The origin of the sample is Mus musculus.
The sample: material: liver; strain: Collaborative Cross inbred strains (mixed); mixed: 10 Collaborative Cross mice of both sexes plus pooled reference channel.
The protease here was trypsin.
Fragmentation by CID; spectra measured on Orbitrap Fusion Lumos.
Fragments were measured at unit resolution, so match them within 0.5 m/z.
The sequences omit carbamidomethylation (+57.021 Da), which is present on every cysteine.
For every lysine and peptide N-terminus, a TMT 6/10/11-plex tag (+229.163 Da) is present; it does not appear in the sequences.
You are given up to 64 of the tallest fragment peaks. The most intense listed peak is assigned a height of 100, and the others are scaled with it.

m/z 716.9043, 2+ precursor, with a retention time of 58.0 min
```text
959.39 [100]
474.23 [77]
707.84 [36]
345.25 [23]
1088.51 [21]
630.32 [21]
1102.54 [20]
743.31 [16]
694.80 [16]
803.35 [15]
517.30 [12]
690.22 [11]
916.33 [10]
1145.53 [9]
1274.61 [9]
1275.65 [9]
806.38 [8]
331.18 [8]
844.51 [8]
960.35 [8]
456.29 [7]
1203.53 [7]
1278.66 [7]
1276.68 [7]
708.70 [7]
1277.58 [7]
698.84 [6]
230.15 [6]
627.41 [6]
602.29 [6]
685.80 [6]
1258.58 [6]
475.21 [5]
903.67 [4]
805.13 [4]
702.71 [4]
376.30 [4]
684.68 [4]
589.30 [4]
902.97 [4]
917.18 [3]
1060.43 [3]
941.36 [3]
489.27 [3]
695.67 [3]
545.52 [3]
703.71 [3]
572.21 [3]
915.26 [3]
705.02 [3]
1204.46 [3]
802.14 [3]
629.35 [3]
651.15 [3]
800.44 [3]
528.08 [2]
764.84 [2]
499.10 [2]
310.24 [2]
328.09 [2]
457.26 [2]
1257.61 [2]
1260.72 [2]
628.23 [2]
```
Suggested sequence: TWLLTDEGLR (99%)
Modified residues: only the fixed ones | Formula: C62[13C]4H106N15[15N]O19 | Bond coverage: 9 of 9 | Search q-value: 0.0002 | Measured neutral mass: 1431.794 Da | Order not shown by the fragments: none
Annotated peaks:
  328.09 y3-NH3
  331.18 b1
  345.25 y3
  456.29 y4-H2O
  474.23 y4
  475.21 y4 M+1
  489.27 a2
  517.30 b2
  572.21 y5-NH3
  589.30 y5
  602.29 a3
  630.32 b3
  690.22 y6
  707.84 prec-H2O++
  743.31 b4
  803.35 y7
  844.51 b5
  916.33 y8
  917.18 y8 M+1
  959.39 b6
  960.35 b6 M+1
  1088.51 b7
  1102.54 y9
  1145.53 b8
  1258.58 b9